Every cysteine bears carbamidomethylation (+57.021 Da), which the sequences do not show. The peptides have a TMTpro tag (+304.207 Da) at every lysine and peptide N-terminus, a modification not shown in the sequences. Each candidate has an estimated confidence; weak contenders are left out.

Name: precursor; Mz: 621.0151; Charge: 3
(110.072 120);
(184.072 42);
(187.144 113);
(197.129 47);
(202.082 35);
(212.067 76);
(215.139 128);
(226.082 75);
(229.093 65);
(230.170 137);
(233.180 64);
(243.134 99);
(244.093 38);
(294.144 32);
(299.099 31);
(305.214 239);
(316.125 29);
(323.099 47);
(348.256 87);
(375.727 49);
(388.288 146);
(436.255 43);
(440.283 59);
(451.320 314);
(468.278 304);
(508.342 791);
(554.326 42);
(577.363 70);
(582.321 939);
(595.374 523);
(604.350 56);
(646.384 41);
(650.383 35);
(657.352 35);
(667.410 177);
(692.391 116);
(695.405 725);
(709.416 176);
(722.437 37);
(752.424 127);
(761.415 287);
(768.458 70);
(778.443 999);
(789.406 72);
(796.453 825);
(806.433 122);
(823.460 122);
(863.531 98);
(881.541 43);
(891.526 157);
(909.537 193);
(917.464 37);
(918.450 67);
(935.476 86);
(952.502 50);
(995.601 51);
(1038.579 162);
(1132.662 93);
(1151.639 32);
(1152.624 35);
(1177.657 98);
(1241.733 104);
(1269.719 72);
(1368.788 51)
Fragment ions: y1 451.32; y2 508.34; y3 595.37; y4 709.42; y5 823.46; y6 952.50; b1 468.28; b2 582.32; b3 695.41; b4 796.45; b5 909.54; b6 1038.58; b7 1152.62; y3-H2O 577.36; y4-NH3 692.39; y5-NH3 806.43; y6-NH3 935.48; b4-H2O 778.44; b5-H2O 891.53; a1 440.28; a2 554.33; a3 667.41; a4 768.46; a5 881.54; internal-NS-H2O 184.07; internal-LT-CO 187.14; internal-LT-H2O 197.13; internal-NS 202.08; internal-LT 215.14; internal-EN-H2O 226.08; internal-NN 229.09; internal-LE 243.13; internal-EN 244.09; internal-NNS 316.13; tag ion 305.21
Proposed sequence: YNLTLENNSGK (confident, 99%)
PTMs: only the fixed ones
Elemental formula: C69[13C]14H135N17[15N]4O26
Theoretical neutral mass: 1860.0238 Da
Matched intensity: 78%
Bond coverage: 10 of 10
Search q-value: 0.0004
Taxon: Python bivittatus
Order taken from the database: none

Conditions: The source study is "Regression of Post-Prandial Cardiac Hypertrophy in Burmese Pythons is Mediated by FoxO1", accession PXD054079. Species: Python bivittatus. The study asks how post-prandial cardiac hypertrophy in Burmese pythons regresses during fasting after a meal. Python ventricular tissue from several feeding timepoints (2 pythons per timepoint, 2 preparations per ventricle) was profiled by TMT-based proteomics alongside transcriptomics, and FoxO1 function was tested in cultured cardiomyocytes treated with post-fed python plasma. Sample details: material: heart ventricle tissue; mixed: pooled feeding timepoints (TMT multiplex). The digestion used trypsin. Tandem mass spectra were obtained on Q Exactive HF-X. Fragment peaks have been charge-reduced to 1+ wherever their charge could be determined.